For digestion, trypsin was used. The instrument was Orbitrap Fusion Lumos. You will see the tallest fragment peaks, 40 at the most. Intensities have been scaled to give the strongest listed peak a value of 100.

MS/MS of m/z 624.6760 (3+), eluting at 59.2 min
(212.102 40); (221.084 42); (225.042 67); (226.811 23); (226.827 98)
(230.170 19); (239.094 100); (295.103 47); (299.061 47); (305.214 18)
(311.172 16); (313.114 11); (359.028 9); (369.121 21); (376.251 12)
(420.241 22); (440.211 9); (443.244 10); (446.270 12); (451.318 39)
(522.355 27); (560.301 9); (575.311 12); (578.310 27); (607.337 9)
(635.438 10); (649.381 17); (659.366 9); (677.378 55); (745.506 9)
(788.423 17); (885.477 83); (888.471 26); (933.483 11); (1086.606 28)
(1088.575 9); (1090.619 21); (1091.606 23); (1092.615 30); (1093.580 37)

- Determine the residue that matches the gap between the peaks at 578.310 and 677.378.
  A gap of 99.068 fits valine (V), residue mass 99.068.

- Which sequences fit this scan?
  * [TMTpro]-N[Deamidated]GTVPNVPNVEVTAR, very high

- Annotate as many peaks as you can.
  y4 (446.270) | y5 +E (575.311) | y7 +NV (788.423) | y8 +P (885.477) | y8²⁺ (443.244) | b1 +[TMTpro]-N[Deamidated] (420.241) | b3 +GT (578.310) | b4 +V (677.378) | b6 +PN (888.471) | b3-H2O (560.301) | b4-H2O (659.366) | a4 (649.381) | internal VPN (311.172) | internal PNVE (440.211) | intact tag (305.214)